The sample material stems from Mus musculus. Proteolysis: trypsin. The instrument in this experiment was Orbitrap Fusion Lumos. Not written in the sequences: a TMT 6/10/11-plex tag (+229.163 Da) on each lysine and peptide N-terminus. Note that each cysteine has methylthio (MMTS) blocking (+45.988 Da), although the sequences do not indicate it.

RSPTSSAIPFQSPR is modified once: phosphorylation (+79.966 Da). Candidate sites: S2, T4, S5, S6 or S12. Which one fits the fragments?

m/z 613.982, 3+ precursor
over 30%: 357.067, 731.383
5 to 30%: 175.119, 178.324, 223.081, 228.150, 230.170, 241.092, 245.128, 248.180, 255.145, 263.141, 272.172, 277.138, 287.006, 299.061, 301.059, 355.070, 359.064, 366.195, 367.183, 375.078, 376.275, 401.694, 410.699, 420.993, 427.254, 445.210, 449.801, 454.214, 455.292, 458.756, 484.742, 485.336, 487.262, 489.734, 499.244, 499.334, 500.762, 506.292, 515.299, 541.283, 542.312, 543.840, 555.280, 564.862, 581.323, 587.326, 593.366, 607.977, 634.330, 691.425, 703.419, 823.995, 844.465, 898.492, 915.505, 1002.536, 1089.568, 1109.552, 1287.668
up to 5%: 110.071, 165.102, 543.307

Fits S2, not T4: b2^2 at 277.138 and y12 at 1287.668. The site that agrees with b2^2 at 277.138, y10 at 1089.568 and y12 at 1287.668 is S2 and not S5. The evidence from b2^2 at 277.138, y10 at 1089.568 and y12 at 1287.668 fits S2 and not S6. The modification is located at S2, i.e. RS[Phospho]PTSSAIPFQSPR.

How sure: 99%
Fragment ions:
m/z 731.383: y6
m/z 230.170: whole tag
m/z 455.292: b2-98
m/z 489.734: b7-18^2
m/z 581.323: p-98^3
m/z 228.150: b2-98^2
m/z 367.183: b4-18^2
m/z 277.138: b2^2
m/z 634.330: y5
m/z 1089.568: y10
m/z 555.280: b8^2
m/z 1287.668: y12
m/z 487.262: y4
m/z 366.195: y6^2
m/z 1002.536: y9
m/z 255.145: y2-17
m/z 844.465: y7
m/z 915.505: y8
m/z 506.292: b8-98^2
m/z 245.128: internal PF
m/z 175.119: y1
m/z 898.492: b7-98
m/z 454.214: b6-18^2
m/z 1109.552: b8
m/z 410.699: b5-18^2
m/z 607.977: p-18^3
m/z 272.172: y2